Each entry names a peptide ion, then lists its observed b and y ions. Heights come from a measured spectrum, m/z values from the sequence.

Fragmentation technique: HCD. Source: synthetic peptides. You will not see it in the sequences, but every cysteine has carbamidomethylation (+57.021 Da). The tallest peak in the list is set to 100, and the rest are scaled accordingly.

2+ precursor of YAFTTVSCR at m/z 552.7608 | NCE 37
(175.119,28) y1; (235.108,100) b2; (335.150,8) y2; (382.176,3) b3; (422.182,40) y3; (521.250,36) y4; (622.298,68) y5; (723.345,71) y6; (870.414,65) y7; (941.451,25) y8

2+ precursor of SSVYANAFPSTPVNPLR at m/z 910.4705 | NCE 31
(175.071,1) b2; (175.119,4) y1; (274.140,7) b3; (385.256,9) y3; (437.203,3) b4; (499.299,4) y4; (508.240,2) b5; (564.314,1) y10 2+; (622.283,1) b6; (693.320,7) b7
(695.420,18) y6; (773.904,1) y14 2+; (796.468,3) y7; (840.389,2) b8; (883.500,4) y8; (980.552,100) y9; (1127.621,26) y10; (1198.658,10) y11; (1312.701,13) y12; (1383.738,6) y13
(1546.801,2) y14

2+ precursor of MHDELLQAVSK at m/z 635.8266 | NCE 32
(147.113,15) y1; (234.145,54) y2; (269.107,100) b2; (333.213,14) y3; (370.176,3) b6 2+; (384.134,20) b3; (404.250,18) y4; (434.205,6) b7 2+; (469.724,4) b8 2+; (513.176,16) b4
(532.309,13) y5; (570.306,76) y10 2+; (626.260,17) b5; (645.393,15) y6; (739.344,17) b6; (758.477,11) y7; (867.403,13) b7; (887.520,19) y8; (938.440,21) b8; (1002.547,71) y9
(1037.508,8) b9; (1124.541,2) b10; (1139.605,7) y10

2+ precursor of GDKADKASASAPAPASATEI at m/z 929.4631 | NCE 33
(261.145,10) y2; (301.151,5) b3; (362.192,15) y3; (372.188,13) b4; (433.229,3) y4; (487.215,24) b5; (520.261,4) y5; (550.273,8) b12 2+; (585.791,24) b13 2+; (615.310,17) b6
(634.318,9) b14 2+; (669.836,15) b15 2+; (686.347,17) b7; (686.359,17) y15 2+; (688.351,80) y7; (713.352,11) b16 2+; (748.871,8) b17 2+; (759.388,9) y8; (773.379,11) b8; (799.394,11) b18 2+
(844.416,25) b9; (856.441,35) y9; (863.916,6) b19 2+; (927.478,10) y10; (931.448,20) b10; (1002.485,81) b11; (1099.538,11) b12; (1170.575,100) b13; (1338.665,15) b15; (1425.697,5) b16
(1496.734,7) b17

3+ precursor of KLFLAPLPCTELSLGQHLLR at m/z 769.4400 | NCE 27
(175.119,16) y1; (242.186,13) b2; (269.677,6) y4 2+; (288.203,11) y2; (362.217,10) y6 2+; (389.255,8) b3; (401.287,10) y3; (418.759,8) y7 2+; (462.275,16) y8 2+; (502.339,24) b4
(518.817,16) y9 2+; (538.346,20) y4; (573.376,60) b5; (583.338,9) y10 2+; (635.847,10) b11 2+; (692.389,6) b12 2+; (723.426,62) y6; (735.905,9) b13 2+; (762.404,98) y13 2+; (783.513,44) b7
(836.510,25) y7; (867.472,100) y15 2+; (902.991,56) y16 2+; (923.542,47) y8; (959.533,19) y17 2+; (1033.067,23) y18 2+; (1036.626,17) y9; (1089.609,15) y19 2+; (1165.669,9) y10; (1270.686,11) b11
(1523.800,11) y13